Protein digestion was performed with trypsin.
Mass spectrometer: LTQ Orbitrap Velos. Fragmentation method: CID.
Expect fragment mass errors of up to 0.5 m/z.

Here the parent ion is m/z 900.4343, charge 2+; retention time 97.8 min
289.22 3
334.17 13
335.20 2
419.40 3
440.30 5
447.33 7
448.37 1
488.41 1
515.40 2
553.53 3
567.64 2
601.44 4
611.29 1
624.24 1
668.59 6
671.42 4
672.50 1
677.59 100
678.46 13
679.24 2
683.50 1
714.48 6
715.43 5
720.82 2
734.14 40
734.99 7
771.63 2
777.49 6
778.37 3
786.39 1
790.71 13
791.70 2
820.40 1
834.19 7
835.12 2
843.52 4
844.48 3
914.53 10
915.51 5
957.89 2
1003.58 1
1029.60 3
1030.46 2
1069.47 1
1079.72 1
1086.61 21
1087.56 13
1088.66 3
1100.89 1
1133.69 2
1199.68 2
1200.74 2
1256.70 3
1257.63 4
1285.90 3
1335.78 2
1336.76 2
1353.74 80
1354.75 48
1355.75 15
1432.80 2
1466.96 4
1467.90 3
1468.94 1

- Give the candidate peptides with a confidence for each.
  GYIIPGIGDAGDRFFSD (99%)

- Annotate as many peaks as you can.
  671.42 (y5), 843.52 (y7), 914.53 (y8), 1029.60 (y9), 1086.61 (y10), 1199.68 (y11), 1256.70 (y12), 1353.74 (y13), 677.59 (y13^2+), 734.14 (y14^2+), 334.17 (b3), 447.33 (b4), 601.44 (b6), 714.48 (b7), 771.63 (b8), 1285.90 (b13), 1432.80 (b14), 1335.78 (y13-H2O), 419.40 (a4), 790.71 (y15^2+ or b15^2+), 448.37 (b4 M+1), 672.50 (y5 M+1), 915.51 (y8 M+1), 1030.46 (y9 M+1), 1087.56 (y10 M+1), 1200.74 (y11 M+1), 1354.75 (y13 M+1)

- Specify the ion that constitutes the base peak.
  The peak at m/z 677.59 is the ion y13^2+, which here means the last 13 residues (PGIGDAGDRFFSD), charge 2+.

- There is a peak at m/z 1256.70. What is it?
  That peak, m/z 1256.70, is y12: the last 12 residues (GIGDAGDRFFSD), charge 1+.